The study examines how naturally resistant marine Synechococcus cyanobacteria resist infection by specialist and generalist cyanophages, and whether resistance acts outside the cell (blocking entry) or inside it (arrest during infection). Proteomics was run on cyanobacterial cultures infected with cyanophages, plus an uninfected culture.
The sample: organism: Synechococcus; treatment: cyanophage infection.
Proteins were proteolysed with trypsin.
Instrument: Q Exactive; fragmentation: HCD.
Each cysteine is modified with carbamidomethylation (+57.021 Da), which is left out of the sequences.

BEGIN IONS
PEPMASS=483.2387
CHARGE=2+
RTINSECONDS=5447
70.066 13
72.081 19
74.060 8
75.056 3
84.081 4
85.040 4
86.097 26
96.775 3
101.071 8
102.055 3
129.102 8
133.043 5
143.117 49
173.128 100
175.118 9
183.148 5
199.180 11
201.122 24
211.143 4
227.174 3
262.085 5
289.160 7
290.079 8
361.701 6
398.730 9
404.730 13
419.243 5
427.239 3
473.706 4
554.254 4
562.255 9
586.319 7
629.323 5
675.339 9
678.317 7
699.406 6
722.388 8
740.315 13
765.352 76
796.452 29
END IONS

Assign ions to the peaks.
175.118 → y1
419.243 → y3
678.317 → y6
765.352 → y7
201.122 → b2
74.060 → a1
173.128 → a2
72.081 → V immonium
86.097 → L/I immonium

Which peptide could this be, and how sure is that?
TVSGSDLMR 0.99

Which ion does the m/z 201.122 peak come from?
The ion observed at m/z 201.122 is b2. It represents the first 2 residues (TV), charge 1+.

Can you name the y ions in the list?
y1, y3, y6 and y7.